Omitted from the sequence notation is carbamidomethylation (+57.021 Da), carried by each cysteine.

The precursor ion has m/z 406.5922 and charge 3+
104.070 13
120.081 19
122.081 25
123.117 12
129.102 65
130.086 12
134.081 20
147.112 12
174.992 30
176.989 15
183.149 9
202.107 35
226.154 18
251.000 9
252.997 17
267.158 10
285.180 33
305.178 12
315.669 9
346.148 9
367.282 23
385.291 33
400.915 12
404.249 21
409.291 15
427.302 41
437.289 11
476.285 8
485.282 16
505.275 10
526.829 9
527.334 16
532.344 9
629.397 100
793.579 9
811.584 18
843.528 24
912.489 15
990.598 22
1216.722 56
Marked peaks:
147.112,y1
305.178,y3
404.249,y4
532.344,y5
629.397,y6
843.528,y8
990.598,y9
476.285,b4
129.102,y1-H2O
130.086,y1-NH3
400.915,parent-NH3³⁺
120.081,imm F
ID: KVFTLPKVSAK (0.99)
Modifications: none
Error: +0.3 ppm
Explained intensity: 37%
Bond coverage: 8 of 10
Neutral mass: 1216.755 Da
Order not fixed by the main ion series: K1-V2, S9-A10

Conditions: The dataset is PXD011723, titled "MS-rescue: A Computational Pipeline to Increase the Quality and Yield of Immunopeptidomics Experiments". Organism of origin: Homo sapiens. Digestion: none; peptides measured without protease treatment. Tandem mass spectra were obtained on Orbitrap Fusion Lumos.